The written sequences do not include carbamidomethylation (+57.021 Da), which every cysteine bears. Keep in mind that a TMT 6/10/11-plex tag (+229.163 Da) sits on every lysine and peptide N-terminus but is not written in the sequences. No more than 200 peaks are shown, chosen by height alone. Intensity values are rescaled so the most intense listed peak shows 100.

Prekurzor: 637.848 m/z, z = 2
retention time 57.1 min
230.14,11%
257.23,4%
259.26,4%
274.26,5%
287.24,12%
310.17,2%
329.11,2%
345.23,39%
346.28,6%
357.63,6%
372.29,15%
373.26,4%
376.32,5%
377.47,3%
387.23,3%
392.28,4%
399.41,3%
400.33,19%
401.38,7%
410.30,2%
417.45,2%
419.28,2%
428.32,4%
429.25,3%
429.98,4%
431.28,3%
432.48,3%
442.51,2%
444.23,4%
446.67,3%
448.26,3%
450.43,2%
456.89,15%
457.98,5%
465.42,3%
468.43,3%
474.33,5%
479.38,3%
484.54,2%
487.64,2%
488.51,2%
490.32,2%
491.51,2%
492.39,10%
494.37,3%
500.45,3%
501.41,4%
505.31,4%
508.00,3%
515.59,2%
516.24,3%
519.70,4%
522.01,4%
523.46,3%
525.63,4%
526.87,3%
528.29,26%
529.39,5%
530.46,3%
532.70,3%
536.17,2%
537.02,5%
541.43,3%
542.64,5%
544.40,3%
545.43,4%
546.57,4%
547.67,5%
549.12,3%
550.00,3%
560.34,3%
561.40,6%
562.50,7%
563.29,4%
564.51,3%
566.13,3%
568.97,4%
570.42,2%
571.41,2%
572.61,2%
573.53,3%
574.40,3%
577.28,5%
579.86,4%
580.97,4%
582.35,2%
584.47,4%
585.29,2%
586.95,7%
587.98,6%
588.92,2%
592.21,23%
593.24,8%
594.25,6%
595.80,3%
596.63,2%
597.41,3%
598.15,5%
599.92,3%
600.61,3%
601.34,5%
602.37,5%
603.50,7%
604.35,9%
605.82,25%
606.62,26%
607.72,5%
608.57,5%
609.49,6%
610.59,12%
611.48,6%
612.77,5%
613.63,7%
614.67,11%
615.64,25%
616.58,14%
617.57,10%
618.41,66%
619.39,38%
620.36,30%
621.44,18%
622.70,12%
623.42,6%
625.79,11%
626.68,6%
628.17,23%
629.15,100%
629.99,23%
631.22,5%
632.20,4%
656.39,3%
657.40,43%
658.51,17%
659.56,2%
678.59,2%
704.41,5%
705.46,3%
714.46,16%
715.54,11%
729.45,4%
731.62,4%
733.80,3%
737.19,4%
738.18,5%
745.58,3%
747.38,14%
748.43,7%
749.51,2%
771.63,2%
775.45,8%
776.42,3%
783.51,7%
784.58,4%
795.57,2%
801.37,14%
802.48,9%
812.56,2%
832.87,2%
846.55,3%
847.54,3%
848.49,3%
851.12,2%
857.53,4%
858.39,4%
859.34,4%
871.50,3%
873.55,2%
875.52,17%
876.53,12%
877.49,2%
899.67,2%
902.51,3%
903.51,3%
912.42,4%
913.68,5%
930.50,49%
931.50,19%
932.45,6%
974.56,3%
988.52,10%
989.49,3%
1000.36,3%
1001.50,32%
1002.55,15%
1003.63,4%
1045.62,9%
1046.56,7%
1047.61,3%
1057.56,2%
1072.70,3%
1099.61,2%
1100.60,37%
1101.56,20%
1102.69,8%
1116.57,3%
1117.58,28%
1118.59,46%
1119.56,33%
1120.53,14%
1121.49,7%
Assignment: GIQEGSEAVR [0.99]
Chemical formula: C50[13C]4H92N15[15N]O19; Monoisotopic mass: 1273.6829 Da; Share of listed intensity explained: 37%; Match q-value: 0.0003; Neutral mass: 1273.681 Da; Residues the ladder does not order: none
Identified fragments: a1 = 259.26, y2 = 274.26, b1 = 287.24, y3 = 345.23, a2 = 372.29, b2 = 400.33, b2 iso1 = 401.38, y4 = 474.33, b3 = 528.29, b3 iso1 = 529.39, y6 = 618.41, p-H2O^2 = 629.15, b4 = 657.40, b4 iso1 = 658.51, b5 = 714.46, y7 = 747.38, y7 iso1 = 748.43, b6 = 801.37, b6 iso1 = 802.48, y8 = 875.52, b7 = 930.50, b7 iso1 = 931.50, y9 = 988.52, y9 iso1 = 989.49, b8 = 1001.50, b8 iso1 = 1002.55, b9 = 1100.60, b9 iso1 = 1101.56

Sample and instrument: The sample material stems from Synechococcus elongatus PCC 7942 = FACHB-805. The proteins underwent trypsin digestion. Instrument = Orbitrap Fusion Lumos; fragmentation = CID. Fragment masses are of low resolution, good to about 0.5 m/z.